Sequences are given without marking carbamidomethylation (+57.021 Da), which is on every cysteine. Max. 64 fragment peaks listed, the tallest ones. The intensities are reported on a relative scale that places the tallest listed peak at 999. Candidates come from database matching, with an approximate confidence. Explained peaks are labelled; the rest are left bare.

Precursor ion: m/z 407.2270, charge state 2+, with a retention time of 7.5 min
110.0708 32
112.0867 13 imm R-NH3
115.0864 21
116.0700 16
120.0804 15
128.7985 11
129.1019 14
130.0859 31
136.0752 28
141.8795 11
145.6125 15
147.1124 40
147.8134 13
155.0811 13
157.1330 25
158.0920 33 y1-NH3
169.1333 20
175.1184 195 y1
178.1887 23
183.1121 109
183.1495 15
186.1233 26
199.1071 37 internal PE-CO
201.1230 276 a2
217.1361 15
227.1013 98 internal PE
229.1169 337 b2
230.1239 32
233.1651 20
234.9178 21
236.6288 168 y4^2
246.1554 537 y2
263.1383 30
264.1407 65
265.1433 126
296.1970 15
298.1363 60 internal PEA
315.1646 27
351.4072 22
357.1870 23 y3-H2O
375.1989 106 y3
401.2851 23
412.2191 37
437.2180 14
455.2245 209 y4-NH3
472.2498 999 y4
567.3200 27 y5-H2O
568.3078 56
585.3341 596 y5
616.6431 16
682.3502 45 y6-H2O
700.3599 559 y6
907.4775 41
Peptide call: IDLPEAR
Estimated confidence: very high
Other candidates: nothing close
Mass error: +0.3 ppm; Matched intensity: 81%; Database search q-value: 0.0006

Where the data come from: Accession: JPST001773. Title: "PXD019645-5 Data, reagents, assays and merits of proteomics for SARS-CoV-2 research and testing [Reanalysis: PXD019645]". The digestion used trypsin. Acquisition instrument: Orbitrap Fusion Lumos.